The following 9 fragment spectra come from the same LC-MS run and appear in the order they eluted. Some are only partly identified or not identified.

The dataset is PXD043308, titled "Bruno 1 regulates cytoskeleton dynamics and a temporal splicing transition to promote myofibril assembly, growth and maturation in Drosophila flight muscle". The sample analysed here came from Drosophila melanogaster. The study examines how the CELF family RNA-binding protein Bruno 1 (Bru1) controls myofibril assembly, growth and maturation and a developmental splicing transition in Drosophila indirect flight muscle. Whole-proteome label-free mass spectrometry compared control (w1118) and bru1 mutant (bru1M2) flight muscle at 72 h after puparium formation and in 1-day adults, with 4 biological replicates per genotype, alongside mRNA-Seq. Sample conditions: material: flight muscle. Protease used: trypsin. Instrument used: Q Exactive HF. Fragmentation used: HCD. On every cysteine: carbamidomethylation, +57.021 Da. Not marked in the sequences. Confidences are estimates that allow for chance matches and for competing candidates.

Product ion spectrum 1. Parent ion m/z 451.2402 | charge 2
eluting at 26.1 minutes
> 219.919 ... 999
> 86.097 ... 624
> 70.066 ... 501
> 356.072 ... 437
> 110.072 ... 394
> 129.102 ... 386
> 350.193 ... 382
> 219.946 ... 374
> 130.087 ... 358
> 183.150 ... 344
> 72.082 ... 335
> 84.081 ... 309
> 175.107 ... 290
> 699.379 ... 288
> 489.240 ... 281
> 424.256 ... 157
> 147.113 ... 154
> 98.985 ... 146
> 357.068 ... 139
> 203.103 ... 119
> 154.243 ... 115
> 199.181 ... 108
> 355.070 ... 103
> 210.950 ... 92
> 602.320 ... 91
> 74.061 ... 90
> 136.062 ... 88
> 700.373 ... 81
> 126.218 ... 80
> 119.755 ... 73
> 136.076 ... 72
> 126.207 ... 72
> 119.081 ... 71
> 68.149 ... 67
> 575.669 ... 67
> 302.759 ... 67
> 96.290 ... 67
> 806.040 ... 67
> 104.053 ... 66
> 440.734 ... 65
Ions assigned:
y4	489.240
y5	602.320
y6	699.379
y6²⁺	350.193
b2	203.103
a1	74.061
a2	175.107
immonium P	70.066
immonium L/I	86.097
Likeliest peptide: TTPINEAR, 45%

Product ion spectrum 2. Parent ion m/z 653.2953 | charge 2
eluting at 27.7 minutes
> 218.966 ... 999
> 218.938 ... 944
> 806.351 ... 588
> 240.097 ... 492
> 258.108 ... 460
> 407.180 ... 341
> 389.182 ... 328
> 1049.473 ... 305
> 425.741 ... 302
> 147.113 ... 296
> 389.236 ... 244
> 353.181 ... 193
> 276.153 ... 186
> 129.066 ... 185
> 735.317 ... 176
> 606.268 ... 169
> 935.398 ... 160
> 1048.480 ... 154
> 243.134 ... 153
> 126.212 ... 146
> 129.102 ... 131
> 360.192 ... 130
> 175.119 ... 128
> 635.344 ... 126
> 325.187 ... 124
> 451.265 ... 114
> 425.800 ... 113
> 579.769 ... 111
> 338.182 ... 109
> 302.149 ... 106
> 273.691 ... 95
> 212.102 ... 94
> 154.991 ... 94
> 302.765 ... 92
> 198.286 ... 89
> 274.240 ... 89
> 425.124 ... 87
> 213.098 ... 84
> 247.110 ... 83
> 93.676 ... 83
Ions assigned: nothing assigned
Likeliest peptide: no reliable match

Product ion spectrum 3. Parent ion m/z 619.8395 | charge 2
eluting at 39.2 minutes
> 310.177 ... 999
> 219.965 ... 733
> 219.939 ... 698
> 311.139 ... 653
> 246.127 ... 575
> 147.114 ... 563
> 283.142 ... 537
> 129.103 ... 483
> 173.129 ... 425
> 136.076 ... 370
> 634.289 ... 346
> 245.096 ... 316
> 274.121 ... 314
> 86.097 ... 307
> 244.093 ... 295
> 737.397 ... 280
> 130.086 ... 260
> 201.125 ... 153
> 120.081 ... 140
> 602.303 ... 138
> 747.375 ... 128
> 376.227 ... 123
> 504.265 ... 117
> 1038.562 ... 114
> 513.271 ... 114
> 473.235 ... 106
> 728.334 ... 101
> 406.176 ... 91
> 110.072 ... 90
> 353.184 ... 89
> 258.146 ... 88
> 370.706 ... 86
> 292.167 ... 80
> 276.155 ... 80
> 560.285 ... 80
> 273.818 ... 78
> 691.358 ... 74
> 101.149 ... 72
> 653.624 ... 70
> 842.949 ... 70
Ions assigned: nothing assigned
Likeliest peptide: not identified

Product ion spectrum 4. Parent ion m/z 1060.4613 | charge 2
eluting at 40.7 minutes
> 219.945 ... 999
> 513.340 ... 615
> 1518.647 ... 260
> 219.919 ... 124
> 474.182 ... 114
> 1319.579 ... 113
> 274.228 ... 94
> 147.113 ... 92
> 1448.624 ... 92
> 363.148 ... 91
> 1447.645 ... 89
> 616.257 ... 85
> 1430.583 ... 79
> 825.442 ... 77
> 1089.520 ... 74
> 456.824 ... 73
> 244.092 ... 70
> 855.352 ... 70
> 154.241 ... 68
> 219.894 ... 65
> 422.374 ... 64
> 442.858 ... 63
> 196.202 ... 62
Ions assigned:
y1	147.113
y5	513.340
y10	1089.520
y12	1319.579
y13	1447.645
b4	474.182
internal DQ	244.092
Likeliest peptide: TEDQQAQDDESCAEPAVVK, 90%
Protein: Acinus, isoform A (Acn, Q9VJ12) | Location: 143-161

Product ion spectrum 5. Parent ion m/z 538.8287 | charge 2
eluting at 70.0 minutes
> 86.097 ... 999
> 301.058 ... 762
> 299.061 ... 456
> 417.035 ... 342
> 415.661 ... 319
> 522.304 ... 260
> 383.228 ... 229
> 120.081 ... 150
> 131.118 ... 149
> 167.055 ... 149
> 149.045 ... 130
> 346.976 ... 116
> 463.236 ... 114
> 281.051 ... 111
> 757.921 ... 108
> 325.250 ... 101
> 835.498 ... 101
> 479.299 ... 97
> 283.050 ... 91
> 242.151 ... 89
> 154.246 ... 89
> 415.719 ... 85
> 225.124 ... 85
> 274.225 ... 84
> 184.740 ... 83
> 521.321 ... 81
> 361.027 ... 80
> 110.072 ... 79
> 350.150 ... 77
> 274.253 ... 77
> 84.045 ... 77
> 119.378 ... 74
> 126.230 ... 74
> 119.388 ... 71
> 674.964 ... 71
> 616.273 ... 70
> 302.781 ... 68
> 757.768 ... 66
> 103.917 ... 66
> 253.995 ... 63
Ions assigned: nothing assigned
Likeliest peptide: none found

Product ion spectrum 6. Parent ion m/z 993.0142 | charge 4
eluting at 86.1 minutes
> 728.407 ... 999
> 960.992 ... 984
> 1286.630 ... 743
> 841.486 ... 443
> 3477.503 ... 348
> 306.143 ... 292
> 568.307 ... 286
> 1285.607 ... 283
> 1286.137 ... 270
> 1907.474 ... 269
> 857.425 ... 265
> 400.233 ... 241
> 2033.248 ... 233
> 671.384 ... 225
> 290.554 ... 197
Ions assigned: nothing assigned
Likeliest peptide: none found

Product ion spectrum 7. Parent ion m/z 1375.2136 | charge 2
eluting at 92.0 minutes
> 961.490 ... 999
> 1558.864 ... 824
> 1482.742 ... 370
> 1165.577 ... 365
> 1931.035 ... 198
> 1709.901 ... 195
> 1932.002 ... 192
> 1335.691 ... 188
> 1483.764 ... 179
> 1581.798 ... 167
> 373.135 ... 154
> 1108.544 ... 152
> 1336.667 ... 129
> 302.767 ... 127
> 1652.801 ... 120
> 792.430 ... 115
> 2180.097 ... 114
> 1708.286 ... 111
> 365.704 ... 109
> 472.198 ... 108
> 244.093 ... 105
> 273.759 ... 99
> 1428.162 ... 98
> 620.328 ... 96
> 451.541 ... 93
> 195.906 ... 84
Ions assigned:
y7	792.430
y14	1558.864
y18	1931.035
b2	244.093
b3	373.135
b4	472.198
Likeliest peptide: NEEVVTFGSLDPSVQELLTAAFQVR, 90% / ILDSPLEGDVGAVFGLGFPPFSGGPFR isolated at M+1, 5%
Protein: Cytidine deaminase (Dmel\CG8353, Q9VLR2) | Location: 14-38

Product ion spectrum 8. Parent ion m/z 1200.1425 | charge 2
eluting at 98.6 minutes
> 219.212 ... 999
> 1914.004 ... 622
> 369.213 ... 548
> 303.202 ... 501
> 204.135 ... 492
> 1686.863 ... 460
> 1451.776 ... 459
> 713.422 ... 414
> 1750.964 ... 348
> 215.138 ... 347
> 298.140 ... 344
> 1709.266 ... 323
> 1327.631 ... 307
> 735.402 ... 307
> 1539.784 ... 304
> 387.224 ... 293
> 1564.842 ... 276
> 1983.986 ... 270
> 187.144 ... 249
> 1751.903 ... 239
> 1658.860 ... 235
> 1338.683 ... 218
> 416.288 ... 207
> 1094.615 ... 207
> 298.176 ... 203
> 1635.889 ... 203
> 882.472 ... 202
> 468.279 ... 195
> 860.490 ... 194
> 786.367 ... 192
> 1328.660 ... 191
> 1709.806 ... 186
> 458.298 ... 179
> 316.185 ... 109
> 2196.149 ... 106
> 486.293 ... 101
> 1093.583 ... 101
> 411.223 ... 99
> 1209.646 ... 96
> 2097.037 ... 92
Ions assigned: nothing assigned
Likeliest peptide: no reliable match

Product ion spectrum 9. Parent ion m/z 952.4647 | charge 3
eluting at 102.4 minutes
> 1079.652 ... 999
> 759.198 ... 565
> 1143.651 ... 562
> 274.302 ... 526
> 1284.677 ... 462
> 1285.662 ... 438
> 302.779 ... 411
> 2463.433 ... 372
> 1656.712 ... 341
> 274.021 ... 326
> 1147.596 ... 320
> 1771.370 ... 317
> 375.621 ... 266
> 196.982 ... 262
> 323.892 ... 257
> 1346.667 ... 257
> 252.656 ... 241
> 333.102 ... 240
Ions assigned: nothing assigned
Likeliest peptide: unknown